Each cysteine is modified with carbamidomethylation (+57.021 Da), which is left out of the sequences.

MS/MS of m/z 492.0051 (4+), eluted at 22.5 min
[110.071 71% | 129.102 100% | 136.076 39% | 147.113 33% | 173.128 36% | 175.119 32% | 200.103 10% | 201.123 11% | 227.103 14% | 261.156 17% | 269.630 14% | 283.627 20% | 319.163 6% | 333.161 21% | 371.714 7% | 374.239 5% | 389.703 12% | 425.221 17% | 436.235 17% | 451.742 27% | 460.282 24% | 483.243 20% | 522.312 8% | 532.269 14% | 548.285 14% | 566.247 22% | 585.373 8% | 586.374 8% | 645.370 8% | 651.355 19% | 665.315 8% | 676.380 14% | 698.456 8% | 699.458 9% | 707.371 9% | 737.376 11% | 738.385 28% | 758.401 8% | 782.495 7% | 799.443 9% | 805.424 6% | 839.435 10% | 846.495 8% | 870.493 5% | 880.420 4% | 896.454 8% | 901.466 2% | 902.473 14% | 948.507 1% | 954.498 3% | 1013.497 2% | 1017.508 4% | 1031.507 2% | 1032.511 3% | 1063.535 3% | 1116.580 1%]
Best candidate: HYQHVLAVDPEKAAQMK
Est. probability: 0.99
Alternative assignments: -
Modifications: none
Elemental formula: C87H137N25O25S
Theoretical neutral mass: 1963.9938 Da
Precursor mass error: -1.3 ppm
Backbone bonds with an ion: 10 of 16
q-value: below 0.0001
Neutral mass: 1963.991 Da
Residues the ladder does not order: H1-H4, A13-M16
Annotation:
[110.071 71% imm(H) | 129.102 100% y1-H2O+ | 136.076 39% imm(Y) | 147.113 33% y1+ | 173.128 36% ? | 175.119 32% ? | 200.103 10% int AQ | 201.123 11% ? | 227.103 14% int PE | 261.156 17% ? | 269.630 14% ? | 283.627 20% b4++ | 319.163 6% ? | 333.161 21% b5++ | 371.714 7% ? | 374.239 5% ? | 389.703 12% b6++ | 425.221 17% b7++ | 436.235 17% ? | 451.742 27% y8++ | 460.282 24% ? | 483.243 20% ? | 522.312 8% ? | 532.269 14% b9++ | 548.285 14% y5+ | 566.247 22% b4+ | 585.373 8% ? | 586.374 8% ? | 645.370 8% ? | 651.355 19% ? | 665.315 8% b5+ | 676.380 14% y6+ | 698.456 8% ? | 699.458 9% ? | 707.371 9% ? | 737.376 11% ? | 738.385 28% ? | 758.401 8% ? | 782.495 7% ? | 799.443 9% ? | 805.424 6% y7+ | 839.435 10% ? | 846.495 8% ? | 870.493 5% ? | 880.420 4% ? | 896.454 8% ? | 901.466 2% ? | 902.473 14% y8+ | 948.507 1% b8+ | 954.498 3% ? | 1013.497 2% ? | 1017.508 4% y9+ | 1031.507 2% ? | 1032.511 3% ? | 1063.535 3% b9+ | 1116.580 1% y10+]

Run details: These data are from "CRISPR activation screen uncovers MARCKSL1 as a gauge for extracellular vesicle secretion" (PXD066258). The sample under study is from Homo sapiens. The digesting enzyme was trypsin. Dissociation method: HCD.